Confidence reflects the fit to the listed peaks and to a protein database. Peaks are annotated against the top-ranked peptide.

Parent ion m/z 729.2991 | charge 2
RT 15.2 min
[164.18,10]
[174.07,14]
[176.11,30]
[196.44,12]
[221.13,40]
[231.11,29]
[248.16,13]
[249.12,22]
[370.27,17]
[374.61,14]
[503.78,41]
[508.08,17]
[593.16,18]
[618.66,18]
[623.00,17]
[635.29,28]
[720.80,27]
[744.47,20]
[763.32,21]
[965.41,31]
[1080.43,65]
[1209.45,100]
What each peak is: a2+ 221.13, b2-H2O+ 231.11, y2+ 248.16, b2+ 249.12, y5+ 635.29, prec-NH3++ 720.80, y8+ 965.41, y9+ 1080.43, y10+ 1209.45
Putative peptide: FTEDNSEEEETK
Estimated confidence: 90%
Chemical formula: C59H88N14O29; Monoisotopic mass: 1456.5842 Da; Intensity explained: 59%; Bond coverage: 5 of 11; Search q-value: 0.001

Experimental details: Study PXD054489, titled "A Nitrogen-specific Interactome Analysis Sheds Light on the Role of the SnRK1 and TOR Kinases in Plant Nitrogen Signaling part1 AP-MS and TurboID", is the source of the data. The sample is from Arabidopsis thaliana. Enzyme: trypsin. The instrument used was Q Exactive.